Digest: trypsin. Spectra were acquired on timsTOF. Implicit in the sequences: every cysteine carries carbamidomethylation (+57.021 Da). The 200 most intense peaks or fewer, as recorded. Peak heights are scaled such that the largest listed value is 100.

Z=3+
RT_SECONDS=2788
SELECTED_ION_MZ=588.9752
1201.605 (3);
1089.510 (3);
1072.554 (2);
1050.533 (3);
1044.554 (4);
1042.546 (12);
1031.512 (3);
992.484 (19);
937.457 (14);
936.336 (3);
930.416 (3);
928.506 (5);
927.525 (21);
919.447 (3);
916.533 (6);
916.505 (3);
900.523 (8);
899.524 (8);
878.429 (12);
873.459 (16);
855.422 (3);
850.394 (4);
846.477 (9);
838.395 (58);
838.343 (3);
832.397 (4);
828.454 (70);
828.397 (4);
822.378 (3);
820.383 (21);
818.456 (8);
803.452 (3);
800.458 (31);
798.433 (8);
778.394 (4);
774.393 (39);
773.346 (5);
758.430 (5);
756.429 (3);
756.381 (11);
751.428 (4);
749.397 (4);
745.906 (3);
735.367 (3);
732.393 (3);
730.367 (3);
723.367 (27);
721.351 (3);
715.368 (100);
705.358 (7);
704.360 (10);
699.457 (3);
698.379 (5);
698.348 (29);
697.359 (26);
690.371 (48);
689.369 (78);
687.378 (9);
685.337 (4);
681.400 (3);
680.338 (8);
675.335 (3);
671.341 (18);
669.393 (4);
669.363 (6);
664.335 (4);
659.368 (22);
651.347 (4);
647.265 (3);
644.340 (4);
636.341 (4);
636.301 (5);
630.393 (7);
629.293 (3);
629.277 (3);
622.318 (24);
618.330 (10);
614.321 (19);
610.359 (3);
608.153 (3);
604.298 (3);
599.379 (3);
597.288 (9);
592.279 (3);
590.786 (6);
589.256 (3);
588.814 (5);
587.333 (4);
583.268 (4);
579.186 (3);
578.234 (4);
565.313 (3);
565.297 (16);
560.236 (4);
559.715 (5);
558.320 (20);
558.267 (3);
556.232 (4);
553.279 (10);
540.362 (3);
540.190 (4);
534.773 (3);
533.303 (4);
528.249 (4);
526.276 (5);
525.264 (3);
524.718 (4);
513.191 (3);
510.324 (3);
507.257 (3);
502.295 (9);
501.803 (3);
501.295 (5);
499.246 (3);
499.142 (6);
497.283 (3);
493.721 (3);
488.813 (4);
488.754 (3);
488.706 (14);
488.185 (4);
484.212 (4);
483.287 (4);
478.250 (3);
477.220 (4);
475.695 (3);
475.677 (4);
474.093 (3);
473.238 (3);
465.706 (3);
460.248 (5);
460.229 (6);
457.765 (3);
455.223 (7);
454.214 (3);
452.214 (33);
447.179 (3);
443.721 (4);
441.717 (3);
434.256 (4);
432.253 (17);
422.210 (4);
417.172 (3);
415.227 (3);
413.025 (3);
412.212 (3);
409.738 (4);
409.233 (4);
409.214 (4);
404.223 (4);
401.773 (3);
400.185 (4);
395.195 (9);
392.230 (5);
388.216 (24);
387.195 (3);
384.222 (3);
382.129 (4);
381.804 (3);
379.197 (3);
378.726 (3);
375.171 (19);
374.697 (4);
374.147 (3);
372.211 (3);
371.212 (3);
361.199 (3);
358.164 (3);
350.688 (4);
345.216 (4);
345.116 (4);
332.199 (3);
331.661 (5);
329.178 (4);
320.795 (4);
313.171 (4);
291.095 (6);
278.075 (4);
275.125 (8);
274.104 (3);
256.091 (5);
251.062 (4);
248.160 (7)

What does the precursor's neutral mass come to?
1763.904 Da, calculated as (m/z − 1.00728) × 3.

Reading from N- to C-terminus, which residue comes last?
That is lysine (K).

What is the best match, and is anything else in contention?
QDRTLTIVDTGIGM[Oxidation]TK, probability 0.99

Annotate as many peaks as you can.
b6 715.37, b7 828.45, y8 838.40, y8-CH4SO 774.39, y4 452.21, a7 800.46, b6-NH3 698.35, y7 723.37, b6-H2O 697.36, y6 622.32, y4-CH4SO 388.22, y7-CH4SO 659.37, b8 927.53, y8-H2O 820.38, y6-CH4SO 558.32, b5 614.32, internal GIGM[Oxidation] 375.17, y5 565.30, y9-CH4SO 873.46, y9 937.46, b9 1042.55, b5-NH3 597.29, a6 687.38, y3 395.20, a8 899.52, a8 M+1 900.52, y2 248.16, y9-H2O(2+) 460.23, internal DTG-H2O 256.09, internal TGIG 329.18, b4-NH3 484.21, y9-H2O 919.45, internal DTG 274.10, y10 1050.53

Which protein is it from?
Heat shock protein HSP 90-alpha (HSP90AA1, Q76LV2), residues 85 to 100 (shared; other genes: 1).

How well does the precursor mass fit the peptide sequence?
The mass error is -2.8 ppm, as the calculated m/z is 588.9769.